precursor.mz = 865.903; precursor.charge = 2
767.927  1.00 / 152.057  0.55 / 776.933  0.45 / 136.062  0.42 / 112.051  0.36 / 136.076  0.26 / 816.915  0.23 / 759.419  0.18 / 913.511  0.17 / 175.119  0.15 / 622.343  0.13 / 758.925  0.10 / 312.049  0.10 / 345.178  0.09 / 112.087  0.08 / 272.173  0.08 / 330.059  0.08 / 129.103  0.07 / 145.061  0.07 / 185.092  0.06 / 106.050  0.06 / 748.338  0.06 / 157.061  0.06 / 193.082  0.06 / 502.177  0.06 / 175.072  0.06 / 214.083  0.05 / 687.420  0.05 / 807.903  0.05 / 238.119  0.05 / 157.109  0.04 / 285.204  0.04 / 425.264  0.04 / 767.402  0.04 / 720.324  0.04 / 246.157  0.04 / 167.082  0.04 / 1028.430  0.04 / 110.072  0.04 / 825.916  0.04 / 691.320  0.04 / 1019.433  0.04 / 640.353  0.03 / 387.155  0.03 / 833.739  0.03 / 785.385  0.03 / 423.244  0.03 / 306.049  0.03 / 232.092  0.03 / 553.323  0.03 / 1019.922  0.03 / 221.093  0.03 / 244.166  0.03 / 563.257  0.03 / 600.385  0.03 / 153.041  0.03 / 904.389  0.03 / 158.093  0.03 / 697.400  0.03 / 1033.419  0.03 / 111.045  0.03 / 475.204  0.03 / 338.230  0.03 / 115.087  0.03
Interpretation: RKAS(+79.97)QS(+79.97)PESGVVVAR [good, 90%]
Modified residues: phosphorylation on S4 and phosphorylation on S6
Molecular formula: C65H117N23O28P2
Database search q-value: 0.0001
Protein match: Pseudouridine synthase TruD/Pus7 (NCU06428, Q7RYY7)
Position in protein: 663-677
Protein's organism: Neurospora crassa
Measured neutral mass: 1729.791 Da
Peak assignments: imm R-NH3 = 112.09; y1-H2O = 157.11; y1-NH3 = 158.09; y1 = 175.12; y2 = 246.16; b2 = 285.20; b3-H2O = 338.23; b4-H3PO4 = 425.26; b5-H3PO4 = 553.32; y6 = 600.39; y7 = 687.42; b6-H3PO4 = 720.32; precursor-H3PO4++ = 816.92; y9 = 913.51

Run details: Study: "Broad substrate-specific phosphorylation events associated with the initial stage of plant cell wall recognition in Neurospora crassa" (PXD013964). This one is from Neurospora crassa. Protein digestion was performed with trypsin. Recorded on Q Exactive.